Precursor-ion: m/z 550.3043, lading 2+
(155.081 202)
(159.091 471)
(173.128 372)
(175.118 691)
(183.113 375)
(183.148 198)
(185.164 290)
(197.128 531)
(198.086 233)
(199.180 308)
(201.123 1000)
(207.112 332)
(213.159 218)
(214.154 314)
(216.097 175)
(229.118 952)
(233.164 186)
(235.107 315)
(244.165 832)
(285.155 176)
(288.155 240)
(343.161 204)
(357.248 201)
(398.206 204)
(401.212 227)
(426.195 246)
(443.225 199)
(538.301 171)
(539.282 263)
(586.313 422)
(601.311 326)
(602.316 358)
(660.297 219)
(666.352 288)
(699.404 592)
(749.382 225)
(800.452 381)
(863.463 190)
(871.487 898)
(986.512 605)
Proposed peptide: LDATLNDLPK
ID confidence: 0.99
Other candidates: none
Precursor error: +1.8 ppm
Intensity explained: 42%
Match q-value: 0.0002
Observed mass: 1098.594 Da
Order taken from the database: N6-D7, P9-K10
Assignments:
201.123  a2
229.118  b2
244.165  y2
343.161  LND internal
357.248  y3
586.313  y5
699.404  y6
800.452  y7
871.487  y8
986.512  y9

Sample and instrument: In terms of species, the sample is from Nicotiana benthamiana. Experimental condition: material: leaf; treatment: biotin labelling; time: 2 h; extract: streptavidin enrichment of biotinylated proteins. Enzyme: trypsin. Run on Q Exactive, fragmented with HCD.